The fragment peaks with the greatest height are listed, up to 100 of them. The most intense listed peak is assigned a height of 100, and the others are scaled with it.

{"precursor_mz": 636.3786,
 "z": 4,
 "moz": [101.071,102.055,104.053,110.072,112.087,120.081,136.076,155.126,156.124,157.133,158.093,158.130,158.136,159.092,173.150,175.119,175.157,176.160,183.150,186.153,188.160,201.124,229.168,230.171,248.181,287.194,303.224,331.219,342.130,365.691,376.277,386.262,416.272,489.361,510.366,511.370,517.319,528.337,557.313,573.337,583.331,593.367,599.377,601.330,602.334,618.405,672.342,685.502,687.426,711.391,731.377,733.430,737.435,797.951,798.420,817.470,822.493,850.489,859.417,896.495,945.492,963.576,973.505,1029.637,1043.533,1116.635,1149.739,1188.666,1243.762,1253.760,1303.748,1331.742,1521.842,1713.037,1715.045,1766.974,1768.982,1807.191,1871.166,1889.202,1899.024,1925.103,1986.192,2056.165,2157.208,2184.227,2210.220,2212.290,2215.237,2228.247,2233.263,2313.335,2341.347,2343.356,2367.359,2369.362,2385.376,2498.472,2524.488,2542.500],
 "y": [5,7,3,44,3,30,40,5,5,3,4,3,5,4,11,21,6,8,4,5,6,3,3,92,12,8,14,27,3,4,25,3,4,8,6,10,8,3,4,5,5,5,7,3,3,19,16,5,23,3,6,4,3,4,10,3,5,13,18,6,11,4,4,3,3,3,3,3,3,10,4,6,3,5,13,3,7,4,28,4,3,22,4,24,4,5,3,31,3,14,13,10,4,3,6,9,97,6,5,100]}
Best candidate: (+229.16)-TPEDFLK(+229.16)K(+229.16)YDELK(+229.16), 99%
Modifications: a TMT 6/10/11-plex tag on the N-terminus, a TMT 6/10/11-plex tag on K7, a TMT 6/10/11-plex tag on K8 and a TMT 6/10/11-plex tag on K13; Formula: C107[13C]16H196N20[15N]4O32; Error: -0.5 ppm; Explained intensity: 44%; Protein's organism: Homo sapiens; Precursor neutral mass: 2541.485 Da
Matched peaks:
- Imm-E, 102.06
- Imm-F, 120.08
- Imm-Y, 136.08
- tag ion, 230.17
- a1, 303.22
- b1, 331.22
- internal PED, 342.13
- y1, 376.28
- y2, 489.36
- b3, 557.31
- y3, 618.41
- b4, 672.34
- y4, 733.43
- y5, 896.50
- y6, 1253.76
- y9, 1871.17
- b10, 1925.10
- y10, 1986.19
- y12, 2212.29
- precursor, 2542.50

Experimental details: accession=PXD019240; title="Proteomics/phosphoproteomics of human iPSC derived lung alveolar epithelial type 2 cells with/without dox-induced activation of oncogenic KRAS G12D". The sample derives from Homo sapiens. Conditions of this sample: strain: iPSC line with NKX2-1 GFP and SFTPC tdTomato reporters; material: iPSC-derived alveolar epithelial type 2 cells; genotype: doxycycline-inducible KRAS G12D in AAVS1; extract: whole proteome; tmt mix: doxycycline vs vehicle. The proteins underwent trypsin digestion. Spectra from Q Exactive HF-X. Processing: isotope clusters collapsed and converted to charge 1; other peaks left as measured.